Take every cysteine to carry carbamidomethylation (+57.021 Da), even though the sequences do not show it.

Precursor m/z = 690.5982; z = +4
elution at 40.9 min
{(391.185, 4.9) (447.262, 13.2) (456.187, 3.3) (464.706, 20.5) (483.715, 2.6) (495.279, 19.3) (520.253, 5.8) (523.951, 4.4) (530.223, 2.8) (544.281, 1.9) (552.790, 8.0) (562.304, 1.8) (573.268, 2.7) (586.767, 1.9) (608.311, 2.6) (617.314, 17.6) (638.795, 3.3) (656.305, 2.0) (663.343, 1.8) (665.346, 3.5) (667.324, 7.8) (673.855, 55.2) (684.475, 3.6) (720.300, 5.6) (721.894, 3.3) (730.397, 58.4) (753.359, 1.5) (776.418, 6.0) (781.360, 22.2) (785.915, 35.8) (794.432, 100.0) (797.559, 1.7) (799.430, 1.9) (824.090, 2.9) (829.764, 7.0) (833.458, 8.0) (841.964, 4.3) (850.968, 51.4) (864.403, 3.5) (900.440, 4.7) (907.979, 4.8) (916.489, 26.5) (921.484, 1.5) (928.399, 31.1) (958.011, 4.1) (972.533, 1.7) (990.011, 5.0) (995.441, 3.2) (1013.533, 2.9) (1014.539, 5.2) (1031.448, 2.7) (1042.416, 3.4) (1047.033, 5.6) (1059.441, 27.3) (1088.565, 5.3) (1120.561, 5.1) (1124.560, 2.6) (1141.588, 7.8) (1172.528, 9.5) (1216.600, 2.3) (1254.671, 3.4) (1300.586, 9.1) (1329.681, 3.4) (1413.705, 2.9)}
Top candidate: AHPDVFNM(ox)MLQILEDGRLTDSKGR
How sure: 0.99
Elemental formula: C117H191N35O38S2
Theoretical neutral mass: 2758.3531 Da
Precursor mass error: +3.8 ppm
Intensity explained: 90%
Cleavages seen: 15 of 23
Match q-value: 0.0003
Explained peaks: 447.262 -> y4, 562.304 -> y5, 663.343 -> y6, 776.418 -> y7, 495.279 -> y9^2, 552.790 -> y10^2, 617.314 -> y11^2, 673.855 -> y12^2, 730.397 -> y13^2, 794.432 -> y14^2, 850.968 -> y15^2, 916.489 -> y16^2, 990.011 -> y17^2, 1047.033 -> y18^2, 1120.561 -> y19^2, 520.253 -> b5, 667.324 -> b6, 781.360 -> b7, 391.185 -> b7^2, 928.399 -> b8, 464.706 -> b8^2, 1059.441 -> b9, 530.223 -> b9^2, 1172.528 -> b10, 586.767 -> b10^2, 1300.586 -> b11, 544.281 -> y5-H2O, 972.533 -> y9-NH3, 1216.600 -> y11-NH3, 608.311 -> y11-H2O^2, 1329.681 -> y12-NH3, 665.346 -> y12-NH3^2, 721.894 -> y13-NH3^2, 785.915 -> y14-NH3^2, 841.964 -> y15-H2O^2, 907.979 -> y16-NH3^2, 958.011 -> y17-CH4SO^2, 1088.565 -> y19-CH4SO^2, 864.403 -> b8-CH4SO, 456.187 -> b8-NH3^2, 995.441 -> b9-CH4SO, 1042.416 -> b9-NH3, 1031.448 -> a9, 573.268 -> int(PDVFN), 720.300 -> int(PDVFNM(ox))

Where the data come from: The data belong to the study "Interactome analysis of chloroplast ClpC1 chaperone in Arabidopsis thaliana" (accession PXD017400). Organism(s): Arabidopsis thaliana. Recorded for this sample: material: rosette leaf, StrepTactin affinity eluate. Enzymatic digestion was performed using trypsin. The spectra were recorded on Q Exactive.